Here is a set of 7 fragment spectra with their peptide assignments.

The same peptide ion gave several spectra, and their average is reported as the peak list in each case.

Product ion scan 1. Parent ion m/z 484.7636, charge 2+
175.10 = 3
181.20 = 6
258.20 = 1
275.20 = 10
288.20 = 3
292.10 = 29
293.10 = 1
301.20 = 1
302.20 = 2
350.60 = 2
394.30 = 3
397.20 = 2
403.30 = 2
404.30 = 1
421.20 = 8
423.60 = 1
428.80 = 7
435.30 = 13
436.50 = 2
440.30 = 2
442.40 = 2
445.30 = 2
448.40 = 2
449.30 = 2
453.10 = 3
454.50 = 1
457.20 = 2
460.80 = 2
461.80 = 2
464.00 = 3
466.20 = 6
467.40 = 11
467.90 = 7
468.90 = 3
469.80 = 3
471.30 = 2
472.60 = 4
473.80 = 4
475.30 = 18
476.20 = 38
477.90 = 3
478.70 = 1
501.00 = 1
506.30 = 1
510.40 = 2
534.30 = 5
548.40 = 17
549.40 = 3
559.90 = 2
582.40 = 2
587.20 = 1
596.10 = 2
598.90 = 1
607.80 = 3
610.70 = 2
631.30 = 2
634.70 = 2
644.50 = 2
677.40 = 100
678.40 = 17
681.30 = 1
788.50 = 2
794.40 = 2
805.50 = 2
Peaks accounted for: 175.10 (y1 +R) | 288.20 (y2 +I) | 435.30 (y3 +F) | 548.40 (y4 +I) | 677.40 (y5 +E) | 805.50 (y6 +Q) | 292.10 (b2 +YQ) | 421.20 (b3 +E) | 534.30 (b4 +I) | 794.40 (b6 +FI) | 788.50 (y6-NH3) | 476.20 (p-H2O++) | 549.40 (y4 isotope) | 678.40 (y5 isotope)
Proposed peptide: YQEIFIR 99%
Backbone bonds with an ion: 6 of 6 | Species: Schizosaccharomyces pombe | Residues whose order the peaks leave open: none

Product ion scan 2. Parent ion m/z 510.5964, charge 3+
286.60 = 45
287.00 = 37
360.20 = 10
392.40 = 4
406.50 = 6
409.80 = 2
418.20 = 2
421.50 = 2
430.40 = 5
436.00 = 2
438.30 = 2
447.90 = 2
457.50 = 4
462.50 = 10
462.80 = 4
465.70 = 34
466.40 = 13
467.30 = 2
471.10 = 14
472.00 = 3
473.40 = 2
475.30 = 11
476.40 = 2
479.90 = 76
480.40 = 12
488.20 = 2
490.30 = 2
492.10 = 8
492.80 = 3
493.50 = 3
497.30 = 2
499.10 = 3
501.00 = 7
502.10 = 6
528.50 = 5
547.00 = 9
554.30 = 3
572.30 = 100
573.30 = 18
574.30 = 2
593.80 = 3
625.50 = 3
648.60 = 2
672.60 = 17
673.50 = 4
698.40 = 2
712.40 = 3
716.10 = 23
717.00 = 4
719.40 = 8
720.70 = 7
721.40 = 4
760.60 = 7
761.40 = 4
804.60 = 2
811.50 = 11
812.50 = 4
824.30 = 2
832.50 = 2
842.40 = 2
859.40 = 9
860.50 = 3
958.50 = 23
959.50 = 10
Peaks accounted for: 475.30 (y5) | 572.30 (y6 +P) | 286.60 (y6++) | 719.40 (y7 +F) | 360.20 (y7++) | 832.50 (y8 +L) | 547.00 (y10++ +PY) | 672.60 (y12++ +NH) | 716.10 (y13++ +S) | 438.30 (b4) | 698.40 (b6 +PY) | 811.50 (b7 +L) | 958.50 (b8 +F) | 479.90 (b8++) | 528.50 (b9++ +P) | 554.30 (y6-H2O) | 476.40 (y5 isotope) | 573.30 (y6 isotope) | 812.50 (b7 isotope) | 959.50 (b8 isotope)
Proposed peptide: VSNHPYLFPGAAEK 99%
Backbone bonds with an ion: 7 of 13 | Species: Schizosaccharomyces pombe | Residues whose order the peaks leave open: N3-H4, P5-Y6, G10-K14

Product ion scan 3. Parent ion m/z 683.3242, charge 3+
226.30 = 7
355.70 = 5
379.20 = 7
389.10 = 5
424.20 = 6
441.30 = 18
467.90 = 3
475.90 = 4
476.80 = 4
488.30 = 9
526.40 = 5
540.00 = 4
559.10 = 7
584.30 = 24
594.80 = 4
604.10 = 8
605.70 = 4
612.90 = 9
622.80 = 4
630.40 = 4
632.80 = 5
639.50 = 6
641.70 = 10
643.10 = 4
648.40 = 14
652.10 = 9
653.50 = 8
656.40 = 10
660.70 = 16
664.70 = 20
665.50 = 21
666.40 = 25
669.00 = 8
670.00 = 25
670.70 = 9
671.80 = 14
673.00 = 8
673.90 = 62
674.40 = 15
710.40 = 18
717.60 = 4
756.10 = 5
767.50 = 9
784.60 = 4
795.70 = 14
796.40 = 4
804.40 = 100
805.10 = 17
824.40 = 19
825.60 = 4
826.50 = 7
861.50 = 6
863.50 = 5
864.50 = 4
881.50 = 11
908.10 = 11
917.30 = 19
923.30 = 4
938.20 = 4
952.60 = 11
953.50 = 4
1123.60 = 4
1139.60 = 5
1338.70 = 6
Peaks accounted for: 379.20 (y3 +GFR) | 526.40 (y4 +F) | 710.40 (y6 +PS) | 767.50 (y7 +G) | 824.40 (y8 +G) | 952.60 (y9 +Q) | 476.80 (y9++) | 584.30 (y11++ +SQ) | 756.10 (y14++ +QSQ) | 804.40 (y15++ +P) | 917.30 (y17++ +PQ) | 441.30 (b4) | 666.40 (b6 +PQ) | 881.50 (b8 +SQ) | 612.90 (b11++ +SQQ) | 641.70 (b12++ +G) | 1338.70 (b13 +G) | 670.00 (b13++) | 467.90 (y9-H2O++) | 639.50 (y12-H2O++) | 795.70 (y15-H2O++) | 908.10 (y17-H2O++) | 424.20 (b4-NH3) | 863.50 (b8-H2O) | 475.90 (b9-H2O++) | 540.00 (b10-H2O++) | 826.50 (b16-H2O++) | 648.40 (y12++ or b6-H2O) | 825.60 (y8 isotope) | 953.50 (y9 isotope)
Proposed peptide: TNPQPQSQSQQGGPSFGFR 99%
Backbone bonds with an ion: 11 of 18 | Species: Schizosaccharomyces pombe | Residues whose order the peaks leave open: T1-N2, P3-Q4, S7-Q8, S9-Q10, P14-S15, G17-R19

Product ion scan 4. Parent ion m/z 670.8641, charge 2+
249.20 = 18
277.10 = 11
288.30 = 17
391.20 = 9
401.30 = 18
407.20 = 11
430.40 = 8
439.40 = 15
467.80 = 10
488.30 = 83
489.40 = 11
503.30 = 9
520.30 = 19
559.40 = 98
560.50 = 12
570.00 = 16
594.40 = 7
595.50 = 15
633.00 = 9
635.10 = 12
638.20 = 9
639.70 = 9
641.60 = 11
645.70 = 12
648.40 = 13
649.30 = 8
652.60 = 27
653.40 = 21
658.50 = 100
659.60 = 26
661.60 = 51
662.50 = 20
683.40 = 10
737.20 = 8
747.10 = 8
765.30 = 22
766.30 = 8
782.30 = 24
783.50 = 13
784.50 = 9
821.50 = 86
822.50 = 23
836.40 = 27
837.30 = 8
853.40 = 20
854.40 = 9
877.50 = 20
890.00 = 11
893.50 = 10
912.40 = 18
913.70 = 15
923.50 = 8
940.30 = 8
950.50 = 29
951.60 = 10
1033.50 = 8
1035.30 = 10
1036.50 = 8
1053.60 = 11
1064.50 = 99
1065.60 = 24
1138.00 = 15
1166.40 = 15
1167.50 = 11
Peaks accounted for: 288.30 (y2 +IR) | 401.30 (y3 +L) | 488.30 (y4 +S) | 559.40 (y5 +A) | 658.50 (y6 +V) | 821.50 (y7 +Y) | 950.50 (y8 +E) | 1064.50 (y9 +N) | 277.10 (b2 +YL) | 391.20 (b3 +N) | 520.30 (b4 +E) | 683.40 (b5 +Y) | 782.30 (b6 +V) | 853.40 (b7 +A) | 940.30 (b8 +S) | 1053.60 (b9 +L) | 503.30 (b4-NH3) | 765.30 (b6-NH3) | 836.40 (b7-NH3) | 923.50 (b8-NH3) | 249.20 (a2) | 661.60 (p-H2O++) | 489.40 (y4 isotope) | 560.50 (y5 isotope) | 659.60 (y6 isotope) | 766.30 (b6-NH3 isotope) | 822.50 (y7 isotope) | 837.30 (b7-NH3 isotope) | 854.40 (b7 isotope) | 951.60 (y8 isotope) | 1065.60 (y9 isotope)
Proposed peptide: YLNEYVASLIR 99%
Backbone bonds with an ion: 8 of 10 | Species: Schizosaccharomyces pombe | Residues whose order the peaks leave open: Y1-L2, I10-R11

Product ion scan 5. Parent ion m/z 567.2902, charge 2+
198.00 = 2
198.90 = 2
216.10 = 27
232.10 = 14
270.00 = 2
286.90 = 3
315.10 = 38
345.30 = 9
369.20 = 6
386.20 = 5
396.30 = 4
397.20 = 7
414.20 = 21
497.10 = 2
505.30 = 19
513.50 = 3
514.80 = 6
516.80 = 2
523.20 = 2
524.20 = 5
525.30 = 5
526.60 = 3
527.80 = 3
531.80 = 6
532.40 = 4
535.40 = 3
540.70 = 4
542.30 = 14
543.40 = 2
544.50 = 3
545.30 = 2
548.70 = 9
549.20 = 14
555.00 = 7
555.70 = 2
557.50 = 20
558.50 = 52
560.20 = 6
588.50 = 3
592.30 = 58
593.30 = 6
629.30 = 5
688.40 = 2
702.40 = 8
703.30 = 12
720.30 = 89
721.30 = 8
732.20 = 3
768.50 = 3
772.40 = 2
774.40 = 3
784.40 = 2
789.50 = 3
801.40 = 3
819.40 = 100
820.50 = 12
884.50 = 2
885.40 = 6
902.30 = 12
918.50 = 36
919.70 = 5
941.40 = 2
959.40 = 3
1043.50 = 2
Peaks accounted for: 232.10 (y2 +GR) | 345.30 (y3 +I) | 505.30 (y4 +C[Carbamidomethyl]) | 592.30 (y5 +S) | 720.30 (y6 +Q) | 819.40 (y7 +V) | 918.50 (y8 +V) | 516.80 (y9++ +N) | 216.10 (b2 +TN) | 315.10 (b3 +V) | 414.20 (b4 +V) | 542.30 (b5 +Q) | 629.30 (b6 +S) | 789.50 (b7 +C[Carbamidomethyl]) | 902.30 (b8 +I) | 959.40 (b9 +G) | 702.40 (y6-H2O) | 703.30 (y6-NH3) | 801.40 (y7-H2O) | 198.00 (b2-H2O) | 396.30 (b4-H2O) | 397.20 (b4-NH3) | 524.20 (b5-H2O) | 525.30 (b5-NH3) | 772.40 (b7-NH3) | 884.50 (b8-H2O) | 885.40 (b8-NH3) | 941.40 (b9-H2O) | 386.20 (a4) | 558.50 (p-H2O++) | 543.40 (b5 isotope) | 593.30 (y5 isotope) | 721.30 (y6 isotope) | 820.50 (y7 isotope)
Proposed peptide: TNVVQSC[Carbamidomethyl]IGR 99%
Backbone bonds with an ion: 9 of 9 | Species: Schizosaccharomyces pombe | Residues whose order the peaks leave open: none

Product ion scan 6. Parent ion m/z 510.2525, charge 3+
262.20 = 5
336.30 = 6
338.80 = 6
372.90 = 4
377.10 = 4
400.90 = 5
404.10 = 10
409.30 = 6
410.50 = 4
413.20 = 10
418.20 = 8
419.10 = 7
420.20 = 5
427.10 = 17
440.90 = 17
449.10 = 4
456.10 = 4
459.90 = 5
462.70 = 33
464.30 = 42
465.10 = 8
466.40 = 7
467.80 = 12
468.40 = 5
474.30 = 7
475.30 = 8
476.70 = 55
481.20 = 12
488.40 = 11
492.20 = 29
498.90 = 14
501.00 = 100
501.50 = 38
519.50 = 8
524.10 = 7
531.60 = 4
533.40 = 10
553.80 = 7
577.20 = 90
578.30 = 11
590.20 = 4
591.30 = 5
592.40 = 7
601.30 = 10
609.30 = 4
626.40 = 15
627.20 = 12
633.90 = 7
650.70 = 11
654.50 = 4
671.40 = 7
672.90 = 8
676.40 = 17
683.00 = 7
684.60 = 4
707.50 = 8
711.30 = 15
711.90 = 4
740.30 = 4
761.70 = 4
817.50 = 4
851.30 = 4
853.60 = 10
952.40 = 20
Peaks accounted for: 262.20 (y2 +DK) | 377.10 (y3 +D) | 464.30 (y4 +S) | 676.40 (y6 +VI) | 338.80 (y6++) | 488.40 (y8++ +WL) | 740.30 (b5) | 853.60 (b6 +L) | 427.10 (b6++) | 952.40 (b7 +V) | 533.40 (b8++ +I) | 418.20 (b6-H2O++) | 467.80 (b7-H2O++) | 476.70 (b7++ or y11+++) | 577.20 (y5 or b9++) | 465.10 (y4 isotope)
Proposed peptide: TEHWWLVISDDK 99%
Backbone bonds with an ion: 7 of 11 | Species: Schizosaccharomyces pombe | Residues whose order the peaks leave open: T1-W4, D11-K12

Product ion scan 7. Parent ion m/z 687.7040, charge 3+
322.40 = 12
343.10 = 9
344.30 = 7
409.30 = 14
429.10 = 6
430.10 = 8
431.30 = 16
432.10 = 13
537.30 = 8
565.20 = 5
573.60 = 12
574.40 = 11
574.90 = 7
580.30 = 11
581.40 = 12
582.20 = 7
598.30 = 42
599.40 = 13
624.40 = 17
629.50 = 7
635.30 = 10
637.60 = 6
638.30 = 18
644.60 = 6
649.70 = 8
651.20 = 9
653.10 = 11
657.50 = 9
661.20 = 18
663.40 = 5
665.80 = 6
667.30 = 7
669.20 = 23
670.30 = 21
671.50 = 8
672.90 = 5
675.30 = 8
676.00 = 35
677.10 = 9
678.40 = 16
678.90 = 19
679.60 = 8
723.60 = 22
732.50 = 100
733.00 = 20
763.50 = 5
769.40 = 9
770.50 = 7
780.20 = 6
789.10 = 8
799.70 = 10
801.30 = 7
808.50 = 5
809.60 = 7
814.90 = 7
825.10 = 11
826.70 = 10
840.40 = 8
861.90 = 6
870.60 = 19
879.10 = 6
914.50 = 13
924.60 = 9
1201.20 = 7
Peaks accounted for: 322.40 (y2 +FR) | 409.30 (y3 +S) | 537.30 (y4 +Q) | 624.40 (y5 +S) | 808.50 (y7 +LA) | 638.30 (y11++) | 732.50 (y13++ +ST) | 789.10 (y14++ +I) | 924.60 (y17++ +SLA) | 598.30 (b6) | 914.50 (b9 +STQ) | 870.60 (b17++) | 678.40 (y6-NH3) | 629.50 (y11-H2O++) | 723.60 (y13-H2O++) | 581.40 (b6-NH3) | 769.40 (b8-NH3) | 657.50 (a7) | 599.40 (b6 isotope)
Proposed peptide: VNSLAISTQPLELASQSFR 99%
Backbone bonds with an ion: 10 of 18 | Species: Schizosaccharomyces pombe | Residues whose order the peaks leave open: V1-N2, S3-A5, S7-T8, P10-E12, L13-A14, F18-R19

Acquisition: Sampled organism(s): Schizosaccharomyces pombe. The spectra were recorded with CID fragmentation. Fragments were measured at unit resolution, so match them within 0.5 m/z.